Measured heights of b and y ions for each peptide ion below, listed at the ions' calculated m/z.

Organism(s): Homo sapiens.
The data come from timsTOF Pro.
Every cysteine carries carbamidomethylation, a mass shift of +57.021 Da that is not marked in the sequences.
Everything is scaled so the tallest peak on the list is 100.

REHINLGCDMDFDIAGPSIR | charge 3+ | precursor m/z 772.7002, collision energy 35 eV
472.288 38 y4
536.294 49 b4
548.254 80 b9++
600.346 34 y6
613.774 66 b10++
777.340 28 y14++
802.335 46 b13++
828.457 64 y8
858.877 100 b14++
1095.500 35 b9

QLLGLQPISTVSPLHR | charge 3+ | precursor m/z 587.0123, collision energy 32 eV
242.150 95 b2
312.178 41 y2
354.711 73 y6++
355.234 52 b3
412.255 62 b4
448.751 71 y8++
505.293 47 y9++
522.315 53 y4
553.819 55 y10++
609.347 100 y5
653.398 53 b6
708.415 33 y6
750.451 34 b7
809.463 56 y7
896.495 91 y8
1009.579 6 y9
1106.632 45 y10
1234.690 25 y11

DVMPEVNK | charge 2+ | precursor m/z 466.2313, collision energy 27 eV
261.156 92 y2
360.224 78 y3
489.267 100 y4
586.320 76 y5
717.360 100 y6

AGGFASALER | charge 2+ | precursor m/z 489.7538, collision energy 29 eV
333.156 41 b4
417.246 37 y3
488.283 47 y4
562.262 24 b7
575.315 100 y5
646.352 70 y6
793.420 15 y7
850.442 40 y8
907.463 66 y9

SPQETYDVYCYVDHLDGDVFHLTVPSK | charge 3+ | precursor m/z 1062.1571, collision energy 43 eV
331.198 100 y3
442.193 56 b4
531.314 87 y5
543.241 67 b5
714.380 82 y13++
781.457 58 y7
1182.570 94 y20++
1321.615 94 y22++
1327.579 63 b22++
1372.139 42 y23++
1427.637 49 b24++
1436.660 24 y24++
1500.690 88 y25++

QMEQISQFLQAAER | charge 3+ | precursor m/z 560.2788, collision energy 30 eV
304.162 72 y2
375.199 88 y3
389.149 63 b3
446.236 39 y4
517.208 58 b4
574.294 79 y5
630.292 100 b5
687.378 96 y6
717.324 37 b6
834.447 65 y7
962.505 41 y8
992.451 46 b8
1049.537 72 y9